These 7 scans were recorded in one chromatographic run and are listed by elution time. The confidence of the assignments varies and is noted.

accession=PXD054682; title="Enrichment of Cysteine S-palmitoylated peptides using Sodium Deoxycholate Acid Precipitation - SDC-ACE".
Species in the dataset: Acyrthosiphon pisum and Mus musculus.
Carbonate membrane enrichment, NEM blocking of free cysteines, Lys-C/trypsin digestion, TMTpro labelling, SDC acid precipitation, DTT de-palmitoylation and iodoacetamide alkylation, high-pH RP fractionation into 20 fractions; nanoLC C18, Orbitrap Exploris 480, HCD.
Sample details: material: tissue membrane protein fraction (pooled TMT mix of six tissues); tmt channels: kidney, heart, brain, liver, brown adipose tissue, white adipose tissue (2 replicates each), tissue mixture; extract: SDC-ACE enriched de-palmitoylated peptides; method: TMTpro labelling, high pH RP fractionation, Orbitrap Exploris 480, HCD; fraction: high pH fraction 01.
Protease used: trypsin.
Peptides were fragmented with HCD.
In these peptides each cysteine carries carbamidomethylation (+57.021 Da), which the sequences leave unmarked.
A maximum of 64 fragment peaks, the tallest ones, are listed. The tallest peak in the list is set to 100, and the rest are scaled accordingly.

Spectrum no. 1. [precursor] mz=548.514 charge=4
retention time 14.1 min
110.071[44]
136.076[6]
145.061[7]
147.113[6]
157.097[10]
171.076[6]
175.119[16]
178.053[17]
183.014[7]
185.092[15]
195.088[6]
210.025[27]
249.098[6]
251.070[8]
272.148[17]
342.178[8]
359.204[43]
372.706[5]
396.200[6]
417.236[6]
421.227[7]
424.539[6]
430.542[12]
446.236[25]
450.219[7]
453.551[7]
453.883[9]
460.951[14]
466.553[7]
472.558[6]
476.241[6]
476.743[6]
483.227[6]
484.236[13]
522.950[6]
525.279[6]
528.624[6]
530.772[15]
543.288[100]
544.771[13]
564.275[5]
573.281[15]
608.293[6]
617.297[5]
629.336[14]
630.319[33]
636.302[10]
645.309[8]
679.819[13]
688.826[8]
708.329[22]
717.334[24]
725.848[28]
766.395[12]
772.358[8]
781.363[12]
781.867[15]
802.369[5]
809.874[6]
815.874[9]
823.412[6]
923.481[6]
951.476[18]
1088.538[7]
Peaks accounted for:
175.119 → y1 +R
359.204 → y3 +PS
446.236 → y4 +S
543.288 → y5 +P
272.148 → y5 2+
630.319 → y6 +S
629.336 → b6
766.395 → b7 +H
823.412 → b8 +G
951.476 → b9 +Q
476.241 → b9 2+
1088.538 → b10 +H
544.771 → b10 2+
573.281 → b11 2+ +G
645.309 → b13 2+ +SG
430.542 → b13 3+
688.826 → b14 2+ +S
717.334 → b15 2+ +G
781.363 → b16 2+ +Q
342.178 → y3-NH3
525.279 → y5-H2O
564.275 → b11-H2O 2+
636.302 → b13-H2O 2+
679.819 → b14-H2O 2+
708.329 → b15-H2O 2+
772.358 → b16-H2O 2+
815.874 → b17-H2O 2+
923.481 → a9
145.061 → int(GS)
157.097 → int(SP-CO)
185.092 → int(SP)
195.088 → int(GH)
110.071 → imm H
476.743 → b9 2+ 13C
781.867 → b16 2+ 13C
First choice: SRQSLGHGQHGSGSGQSPSPSR
P(correct): 0.99

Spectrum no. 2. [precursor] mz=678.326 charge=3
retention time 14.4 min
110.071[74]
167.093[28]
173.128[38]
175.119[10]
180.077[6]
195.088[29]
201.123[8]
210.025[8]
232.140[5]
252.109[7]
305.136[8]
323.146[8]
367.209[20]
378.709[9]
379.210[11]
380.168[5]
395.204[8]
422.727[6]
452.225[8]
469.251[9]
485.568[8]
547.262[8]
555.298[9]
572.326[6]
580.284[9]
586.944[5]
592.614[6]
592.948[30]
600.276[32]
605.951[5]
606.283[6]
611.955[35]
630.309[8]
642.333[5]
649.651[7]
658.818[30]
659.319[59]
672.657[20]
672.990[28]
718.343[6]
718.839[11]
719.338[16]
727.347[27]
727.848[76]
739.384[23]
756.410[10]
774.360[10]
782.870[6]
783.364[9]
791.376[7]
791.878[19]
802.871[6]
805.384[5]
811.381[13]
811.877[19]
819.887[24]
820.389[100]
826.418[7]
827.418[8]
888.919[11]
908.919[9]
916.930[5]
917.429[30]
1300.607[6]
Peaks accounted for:
175.119 → y1 +R
232.140 → y2 +G
572.326 → y5 +PSR
756.410 → y7 +PS
378.709 → y7 2+
630.309 → y13 2+
658.818 → y14 2+ +G
727.347 → y15 2+ +H
791.376 → y16 2+ +Q
819.887 → y17 2+ +G
592.614 → y18 3+ +H
916.930 → y19 2+ +G
201.123 → b2 +SL
395.204 → b4 +GH
452.225 → b5 +G
580.284 → b6 +Q
774.360 → b8 +HG
555.298 → y5-NH3
642.333 → y6-NH3
739.384 → y7-NH3
826.418 → y8-NH3
718.343 → y15-H2O 2+
718.839 → y15-NH3 2+
782.870 → y16-NH3 2+
811.381 → y17-NH3 2+
173.128 → a2
367.209 → a4
672.657 → p-NH3 3+
252.109 → int(GHG)
323.146 → int(HGQ)
380.168 → int(GHGQ)
110.071 → imm H
672.990 → p-NH3 3+ 13C
719.338 → y15-NH3 2+ 13C
811.877 → y17-NH3 2+ 13C
827.418 → y8-NH3 13C
First choice: SLGHGQHGSGSGQSPSPSRGR
P(correct): 0.99

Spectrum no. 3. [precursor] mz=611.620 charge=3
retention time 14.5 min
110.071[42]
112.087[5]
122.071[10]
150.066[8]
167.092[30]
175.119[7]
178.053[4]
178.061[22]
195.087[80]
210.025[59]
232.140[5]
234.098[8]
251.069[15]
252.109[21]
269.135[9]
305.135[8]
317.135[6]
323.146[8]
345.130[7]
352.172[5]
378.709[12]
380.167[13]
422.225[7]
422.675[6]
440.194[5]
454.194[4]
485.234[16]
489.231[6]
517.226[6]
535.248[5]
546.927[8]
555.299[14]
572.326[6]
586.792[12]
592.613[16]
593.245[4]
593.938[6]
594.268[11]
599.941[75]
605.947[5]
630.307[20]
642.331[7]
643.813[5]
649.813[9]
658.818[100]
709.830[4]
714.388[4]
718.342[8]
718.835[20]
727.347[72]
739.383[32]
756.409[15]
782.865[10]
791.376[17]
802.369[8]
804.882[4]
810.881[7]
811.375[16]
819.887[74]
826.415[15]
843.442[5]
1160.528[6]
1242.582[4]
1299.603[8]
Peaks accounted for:
175.119 → y1 +R
232.140 → y2 +G
572.326 → y5 +PSR
756.409 → y7 +PS
378.709 → y7 2+
843.442 → y8 +S
422.225 → y8 2+
586.792 → y12 2+
630.307 → y13 2+ +S
658.818 → y14 2+ +G
727.347 → y15 2+ +H
791.376 → y16 2+ +Q
819.887 → y17 2+ +G
546.927 → y17 3+
592.613 → y18 3+ +H
195.087 → b2 +GH
252.109 → b3 +G
380.167 → b4 +Q
517.226 → b5 +H
555.299 → y5-NH3
642.331 → y6-NH3
739.383 → y7-NH3
826.415 → y8-NH3
1242.582 → y13-NH3
1299.603 → y14-NH3
649.813 → y14-H2O 2+
718.342 → y15-H2O 2+
718.835 → y15-NH3 2+
782.865 → y16-NH3 2+
810.881 → y17-H2O 2+
811.375 → y17-NH3 2+
234.098 → b3-H2O
422.675 → b10-H2O 2+
167.092 → a2
352.172 → a4
489.231 → a5
605.947 → p-NH3 3+
323.146 → int(HGQ)
110.071 → imm H
112.087 → imm R-NH3
First choice: GHGQHGSGSGQSPSPSRGR
P(correct): 0.99

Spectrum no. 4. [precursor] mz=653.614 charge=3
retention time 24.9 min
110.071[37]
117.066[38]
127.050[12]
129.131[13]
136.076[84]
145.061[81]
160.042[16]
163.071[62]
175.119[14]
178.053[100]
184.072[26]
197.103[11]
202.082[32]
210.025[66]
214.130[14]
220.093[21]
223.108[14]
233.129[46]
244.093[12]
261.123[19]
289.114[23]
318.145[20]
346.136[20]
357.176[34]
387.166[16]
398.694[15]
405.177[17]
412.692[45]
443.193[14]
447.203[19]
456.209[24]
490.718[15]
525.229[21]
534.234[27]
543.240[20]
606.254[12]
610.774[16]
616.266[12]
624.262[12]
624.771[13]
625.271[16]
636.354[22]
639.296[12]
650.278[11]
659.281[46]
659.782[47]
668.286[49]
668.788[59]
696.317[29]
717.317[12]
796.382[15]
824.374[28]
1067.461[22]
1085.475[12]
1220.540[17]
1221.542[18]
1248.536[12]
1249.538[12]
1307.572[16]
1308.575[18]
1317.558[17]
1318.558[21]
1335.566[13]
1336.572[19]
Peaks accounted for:
163.071 → y2 +SG
220.093 → y3 +G
624.262 → y7
214.130 → b2 +GR
639.296 → b7
696.317 → b8 +G
824.374 → b9 +Q
412.692 → b9 2+
456.209 → b10 2+ +S
1085.475 → b12 +SS
543.240 → b12 2+
1248.536 → b13 +Y
624.771 → b13 2+
1335.566 → b14 +S
668.286 → b14 2+
145.061 → y2-H2O
202.082 → y3-H2O
289.114 → y4-H2O
346.136 → y5-H2O
606.254 → y7-H2O
197.103 → b2-NH3
447.203 → b10-H2O 2+
490.718 → b11-H2O 2+
1067.461 → b12-H2O
534.234 → b12-H2O 2+
1317.558 → b14-H2O
659.281 → b14-H2O 2+
796.382 → a9
1220.540 → a13
1307.572 → a14
233.129 → int(PY-CO)
261.123 → int(PY)
318.145 → int(PYG)
405.177 → int(SPYG)
110.071 → imm H
136.076 → imm Y
625.271 → b13 2+ 13C
659.782 → b14-H2O 2+ 13C
668.788 → b14 2+ 13C
1221.542 → a13 13C
1249.538 → b13 13C
1308.575 → a14 13C
1318.558 → b14-H2O 13C
1336.572 → b14 13C
First choice: GRHGSGSGQSSSYSPYGSGSG
P(correct): 0.99

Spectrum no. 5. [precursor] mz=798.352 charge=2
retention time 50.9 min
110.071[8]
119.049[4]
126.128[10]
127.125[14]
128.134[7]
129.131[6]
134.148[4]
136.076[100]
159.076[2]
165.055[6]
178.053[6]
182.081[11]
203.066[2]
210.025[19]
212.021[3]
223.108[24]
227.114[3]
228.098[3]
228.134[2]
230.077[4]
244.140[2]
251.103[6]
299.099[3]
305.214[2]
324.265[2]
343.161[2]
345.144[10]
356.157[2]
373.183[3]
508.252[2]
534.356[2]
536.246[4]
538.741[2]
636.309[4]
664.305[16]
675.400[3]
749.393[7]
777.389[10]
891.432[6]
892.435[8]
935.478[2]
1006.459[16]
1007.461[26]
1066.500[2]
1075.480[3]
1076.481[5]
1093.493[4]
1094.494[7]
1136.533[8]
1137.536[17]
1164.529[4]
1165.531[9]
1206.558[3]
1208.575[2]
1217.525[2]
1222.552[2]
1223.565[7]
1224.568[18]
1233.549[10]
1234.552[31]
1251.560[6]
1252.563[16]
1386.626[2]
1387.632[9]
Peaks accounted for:
182.081 → y1 +Y
345.144 → y2 +Y
244.140 → b2 +SR
373.183 → b3 +E
536.246 → b4 +Y
664.305 → b5 +Q
777.389 → b6 +L
891.432 → b7 +N
1006.459 → b8 +D
1093.493 → b9 +S
1164.529 → b10 +A
1251.560 → b11 +S
227.114 → b2-NH3
356.157 → b3-NH3
1075.480 → b9-H2O
538.741 → b9-NH3 2+
1233.549 → b11-H2O
508.252 → a4
636.309 → a5
749.393 → a6
1136.533 → a10
1223.565 → a11
159.076 → int(SA)
203.066 → int(DS)
223.108 → int(SY-CO)
228.134 → int(LN)
230.077 → int(ND)
251.103 → int(SY)
343.161 → int(LND)
136.076 → imm Y
First choice: SREYQLNDSASYY
P(correct): 0.99

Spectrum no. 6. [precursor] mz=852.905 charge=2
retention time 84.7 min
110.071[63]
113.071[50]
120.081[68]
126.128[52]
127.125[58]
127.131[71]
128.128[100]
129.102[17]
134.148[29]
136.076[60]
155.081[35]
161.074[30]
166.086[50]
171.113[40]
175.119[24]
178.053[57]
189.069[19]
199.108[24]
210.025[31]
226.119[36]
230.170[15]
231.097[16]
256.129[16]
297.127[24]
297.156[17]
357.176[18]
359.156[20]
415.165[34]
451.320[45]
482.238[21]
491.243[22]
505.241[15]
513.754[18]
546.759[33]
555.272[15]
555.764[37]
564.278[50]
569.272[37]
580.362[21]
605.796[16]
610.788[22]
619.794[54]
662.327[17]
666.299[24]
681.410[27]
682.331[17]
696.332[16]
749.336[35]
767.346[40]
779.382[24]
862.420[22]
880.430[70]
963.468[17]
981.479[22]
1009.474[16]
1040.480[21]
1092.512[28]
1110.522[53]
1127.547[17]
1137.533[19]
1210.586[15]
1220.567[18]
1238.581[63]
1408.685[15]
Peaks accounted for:
166.086 → y1 +F
297.127 → y2 +M
199.108 → b2 +TP
256.129 → b3 +G
357.176 → b4 +T
767.346 → b7 +WSH
880.430 → b8 +I
981.479 → b9 +T
491.243 → b9 2+
1110.522 → b10 +E
555.764 → b10 2+
1238.581 → b11 +Q
619.794 → b11 2+
1408.685 → b13 +IG
749.336 → b7-H2O
862.420 → b8-H2O
963.468 → b9-H2O
482.238 → b9-H2O 2+
1092.512 → b10-H2O
546.759 → b10-H2O 2+
1220.567 → b11-H2O
610.788 → b11-H2O 2+
696.332 → b13-NH3 2+
171.113 → a2
1210.586 → a11
155.081 → int(PG)
161.074 → int(GM-CO)
189.069 → int(GM)
231.097 → int(TE)
359.156 → int(TEQ)
666.299 → int(PGTWSH)
110.071 → imm H
120.081 → imm F
First choice: TPGTWSHITEQIGMF
P(correct): 0.99

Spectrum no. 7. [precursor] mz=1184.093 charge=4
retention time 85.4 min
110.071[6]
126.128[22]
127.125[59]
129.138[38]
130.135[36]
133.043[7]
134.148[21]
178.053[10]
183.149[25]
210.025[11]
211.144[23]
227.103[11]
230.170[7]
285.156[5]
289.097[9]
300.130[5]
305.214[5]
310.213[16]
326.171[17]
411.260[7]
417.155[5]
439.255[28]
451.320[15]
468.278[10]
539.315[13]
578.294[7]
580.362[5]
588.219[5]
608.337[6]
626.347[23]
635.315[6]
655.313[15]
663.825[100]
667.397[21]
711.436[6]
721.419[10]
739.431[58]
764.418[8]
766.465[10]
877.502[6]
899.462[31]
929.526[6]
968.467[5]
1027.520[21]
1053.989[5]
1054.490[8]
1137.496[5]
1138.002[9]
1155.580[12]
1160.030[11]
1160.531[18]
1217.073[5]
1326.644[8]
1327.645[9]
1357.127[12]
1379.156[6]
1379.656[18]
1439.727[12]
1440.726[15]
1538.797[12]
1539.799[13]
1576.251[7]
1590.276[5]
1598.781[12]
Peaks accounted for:
1326.644 → y11
663.825 → y11 2+
1439.727 → y12 +L
655.313 → y11-NH3 2+
110.071 → imm H
133.043 → imm C(cam)
1327.645 → y11 13C
1440.726 → y12 13C
First choice: TVKEFCQQEVEPMCKESDHIHIIALAQALSVSIQVEYMDR with an M+1 precursor
P(correct): 0.30